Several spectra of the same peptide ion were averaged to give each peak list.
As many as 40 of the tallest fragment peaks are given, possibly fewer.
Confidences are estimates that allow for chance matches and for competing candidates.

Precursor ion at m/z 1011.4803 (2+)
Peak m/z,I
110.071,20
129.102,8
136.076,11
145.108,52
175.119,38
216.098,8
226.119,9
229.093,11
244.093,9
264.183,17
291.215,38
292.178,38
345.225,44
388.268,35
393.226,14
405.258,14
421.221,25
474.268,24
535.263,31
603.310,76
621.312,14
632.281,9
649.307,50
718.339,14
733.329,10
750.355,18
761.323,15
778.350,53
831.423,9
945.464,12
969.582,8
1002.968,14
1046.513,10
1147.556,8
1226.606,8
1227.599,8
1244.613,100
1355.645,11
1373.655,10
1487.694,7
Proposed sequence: [+144.1021]-FENNEPTTNIDEEGIR
Estimated probability: 99%
Mods: an iTRAQ 4-plex tag on the N-terminus
Calculated monoisotopic mass: 2020.9460 Da
Residues whose order the peaks leave open: G14-I15
Peak assignments: 1244.61 y11 | 603.31 y5 | 778.35 b5 | 145.11 whole tag | 649.31 b4 | 345.23 y3 | 292.18 b1 | 175.12 y1 | 535.26 b3 | 421.22 b2 | 474.27 y4 | 750.36 a5 | 264.18 a1 | 761.32 b5-17 | 718.34 y6 | 621.31 a4 | 393.23 a2 | 1002.97 precursor-17(2+) | 945.46 y8 | 1355.65 y12-18 | 229.09 internal-NN | 1046.51 y9 | 1373.66 y12 | 831.42 y7 | 632.28 b4-17 | 244.09 internal-EN | 1227.60 y11-18+i | 1226.61 y11-18 | 216.10 internal-TN | 1147.56 y10 | 1487.69 y13

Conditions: Sample origin: Plasmodium falciparum. Acquired with HCD fragmentation.